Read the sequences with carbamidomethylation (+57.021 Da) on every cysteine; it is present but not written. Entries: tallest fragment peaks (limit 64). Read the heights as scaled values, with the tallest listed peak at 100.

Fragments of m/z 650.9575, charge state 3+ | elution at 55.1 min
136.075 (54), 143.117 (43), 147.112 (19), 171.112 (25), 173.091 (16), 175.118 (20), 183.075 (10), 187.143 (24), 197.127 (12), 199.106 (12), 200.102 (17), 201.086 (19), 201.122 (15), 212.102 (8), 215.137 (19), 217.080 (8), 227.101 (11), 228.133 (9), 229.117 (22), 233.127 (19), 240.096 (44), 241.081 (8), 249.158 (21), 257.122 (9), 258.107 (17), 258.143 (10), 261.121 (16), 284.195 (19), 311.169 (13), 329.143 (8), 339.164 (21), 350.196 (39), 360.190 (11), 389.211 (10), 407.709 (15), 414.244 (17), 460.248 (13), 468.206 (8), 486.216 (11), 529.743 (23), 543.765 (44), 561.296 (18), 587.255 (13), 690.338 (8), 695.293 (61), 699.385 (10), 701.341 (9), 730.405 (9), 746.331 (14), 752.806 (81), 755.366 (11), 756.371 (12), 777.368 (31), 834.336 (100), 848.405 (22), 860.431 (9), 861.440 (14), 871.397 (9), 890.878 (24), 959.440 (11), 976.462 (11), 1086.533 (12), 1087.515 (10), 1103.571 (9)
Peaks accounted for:
m/z 175.118: y1+ +R
m/z 414.244: y4+ +PAA
m/z 699.385: y6+ +ER
m/z 350.196: y6++
m/z 407.709: y7++ +D
m/z 529.743: y9++ +ED
m/z 587.255: y10++ +D
m/z 695.293: y12++ +SE
m/z 752.806: y13++ +D
m/z 834.336: y14++ +Y
m/z 890.878: y15++ +L
m/z 171.112: b2+ +GL
m/z 284.195: b3+ +L
m/z 143.117: a2+
m/z 217.080: SE internal
m/z 136.075: immonium Y
Plausible peptides:
  GLLYDSEDEDDERPAAR: 99%
Bond coverage: 10 of 16 | Taxon: Sparus aurata | Observed mass: 1949.851 Da
Further peaks fit a co-eluting peptide: EQVEPYVQQASETANQK (3+, m/z 650.31): y1+ 147.112, b2+ 258.107, y3+ 389.211, y4+ 460.248, b4+ 486.216, y5+ 561.296, y6+ 690.338, b6+ 746.331, y7+ 777.368, y8+ 848.405, y9+ 976.462

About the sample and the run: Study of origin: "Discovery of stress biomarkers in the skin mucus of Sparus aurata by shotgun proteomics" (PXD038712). Source species: Sparus aurata. Digestion protease: trypsin. Acquired on Q Exactive.